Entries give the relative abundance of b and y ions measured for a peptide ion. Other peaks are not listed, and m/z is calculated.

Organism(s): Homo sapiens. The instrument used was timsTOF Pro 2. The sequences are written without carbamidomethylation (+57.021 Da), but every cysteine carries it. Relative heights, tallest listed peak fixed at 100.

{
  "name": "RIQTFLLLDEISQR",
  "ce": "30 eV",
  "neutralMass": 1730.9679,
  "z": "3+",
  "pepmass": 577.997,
  "peaks": [[499.299, 100.00, "b4"], [747.363, 96.53, "y6"], [860.447, 72.07, "y7"], [1086.615, 69.78, "y9"], [632.336, 60.45, "y5"], [759.451, 60.45, "b6"], [503.294, 54.64, "y4"], [390.210, 45.34, "y3"], [872.535, 39.53, "b7"], [646.367, 25.59, "b5"]]
}

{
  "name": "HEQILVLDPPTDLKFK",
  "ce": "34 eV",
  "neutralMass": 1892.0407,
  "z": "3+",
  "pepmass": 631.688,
  "peaks": [[720.404, 100.00, "b6"], [848.488, 63.18, "y7"], [508.251, 61.33, "b4"], [473.274, 60.60, "y8^2"], [294.181, 60.21, "y2"], [621.336, 50.93, "b5"], [945.540, 41.63, "y8"], [622.338, 39.40, "b11^2"], [395.167, 38.67, "b3"], [530.787, 35.69, "y9^2"], [833.488, 35.33, "b7"], [948.515, 33.08, "b8"], [311.171, 31.59, "b5^2"], [267.109, 29.74, "b2"], [1060.567, 25.27, "y9"], [535.360, 22.68, "y4"], [751.435, 22.30, "y6"], [650.387, 20.07, "y5"], [800.441, 19.34, "b14^2"], [1173.651, 19.34, "y10"], [424.747, 18.59, "y7^2"]]
}

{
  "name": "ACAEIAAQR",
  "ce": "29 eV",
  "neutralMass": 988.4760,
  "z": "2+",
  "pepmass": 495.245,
  "peaks": [[558.336, 100.00, "y5"], [758.416, 96.14, "y7"], [232.075, 81.54, "b2"], [687.378, 69.24, "y6"], [616.276, 64.60, "b6"], [445.252, 60.79, "y4"], [545.239, 60.01, "b5"], [303.178, 50.78, "y2"], [374.215, 44.60, "y3"], [303.112, 41.53, "b3"], [918.446, 33.84, "y8"], [432.155, 25.39, "b4"]]
}

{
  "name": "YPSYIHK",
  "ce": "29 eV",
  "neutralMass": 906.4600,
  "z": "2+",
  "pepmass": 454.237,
  "peaks": [[511.219, 100.00, "b4"], [397.256, 83.35, "y3"], [744.404, 83.35, "y6"], [761.362, 62.70, "b6"], [647.351, 60.30, "y5"], [284.172, 54.79, "y2"], [560.319, 51.61, "y4"], [348.155, 39.67, "b3"]]
}

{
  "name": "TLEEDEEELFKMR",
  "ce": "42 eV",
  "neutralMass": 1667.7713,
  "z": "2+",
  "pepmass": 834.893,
  "peaks": [[215.139, 100.00, "b2"], [434.254, 84.52, "y3"], [588.251, 67.29, "b5"], [952.492, 66.36, "y7"], [717.294, 60.89, "b6"], [1454.647, 55.47, "y11"], [823.449, 54.54, "y6"], [1363.626, 53.61, "b11"], [1088.463, 50.00, "b9"], [1196.562, 48.19, "y9"], [581.323, 46.36, "y4"], [473.224, 44.56, "b4"], [344.182, 42.72, "b3"], [1081.535, 41.82, "y8"], [1235.531, 35.45, "b10"], [1325.604, 26.37, "y10"], [694.407, 17.27, "y5"], [975.379, 8.18, "b8"]]
}

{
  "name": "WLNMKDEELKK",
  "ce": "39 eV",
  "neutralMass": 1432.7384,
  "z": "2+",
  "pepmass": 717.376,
  "peaks": [[1134.582, 100.00, "y9"], [1020.539, 78.32, "y8"], [1046.461, 68.31, "b8"], [1159.545, 58.35, "b9"], [1247.666, 56.69, "y10"], [761.404, 54.98, "y6"], [889.499, 33.33, "y7"], [545.254, 15.00, "b4"]]
}

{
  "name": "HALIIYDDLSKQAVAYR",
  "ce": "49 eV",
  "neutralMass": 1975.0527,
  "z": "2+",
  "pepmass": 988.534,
  "peaks": [[435.271, 100.00, "b4"], [409.219, 96.88, "y3"], [1150.621, 92.72, "y10"], [508.288, 85.40, "y4"], [209.103, 84.38, "b2"], [707.383, 79.15, "y6"], [711.419, 71.88, "b6"], [941.473, 69.78, "b8"], [922.510, 60.40, "y8"], [826.446, 55.22, "b7"], [322.187, 48.95, "b3"], [835.478, 46.88, "y7"], [1541.796, 45.83, "y13"], [1035.595, 42.70, "y9"], [548.355, 25.00, "b5"]]
}